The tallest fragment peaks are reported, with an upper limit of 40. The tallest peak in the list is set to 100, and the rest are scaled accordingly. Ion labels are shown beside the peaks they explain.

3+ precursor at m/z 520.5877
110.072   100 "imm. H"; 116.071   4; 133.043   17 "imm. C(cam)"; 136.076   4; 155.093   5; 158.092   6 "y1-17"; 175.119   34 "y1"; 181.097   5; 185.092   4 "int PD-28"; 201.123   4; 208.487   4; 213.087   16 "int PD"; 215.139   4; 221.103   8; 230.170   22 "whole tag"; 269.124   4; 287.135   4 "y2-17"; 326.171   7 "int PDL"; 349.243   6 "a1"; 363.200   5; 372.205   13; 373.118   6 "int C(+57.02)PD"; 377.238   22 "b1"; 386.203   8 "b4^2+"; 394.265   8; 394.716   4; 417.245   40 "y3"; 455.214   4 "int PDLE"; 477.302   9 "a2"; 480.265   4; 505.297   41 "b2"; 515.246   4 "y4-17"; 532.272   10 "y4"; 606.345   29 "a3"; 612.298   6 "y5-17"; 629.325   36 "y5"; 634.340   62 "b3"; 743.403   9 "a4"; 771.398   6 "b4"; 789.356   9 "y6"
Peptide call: (+229.16)-FQEHC(+57.02)PDLER
How sure: 99%
Elemental formula: C64[13C]4H103N18[15N]O21S | Theoretical neutral mass: 1558.7401 Da | Precursor error: +0.7 ppm | Intensity explained: 87% | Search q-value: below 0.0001 | Stretches of unproven order: L8-E9

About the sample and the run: Sample source (organism): Homo sapiens. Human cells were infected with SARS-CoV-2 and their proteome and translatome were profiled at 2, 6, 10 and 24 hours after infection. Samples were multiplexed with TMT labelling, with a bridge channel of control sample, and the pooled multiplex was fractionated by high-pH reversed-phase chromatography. Sample conditions: run type: fraction series; material: cells; fraction: 2. Digestion was done with trypsin. For these measurements the instrument was Q Exactive HF and fragmentation was done by HCD.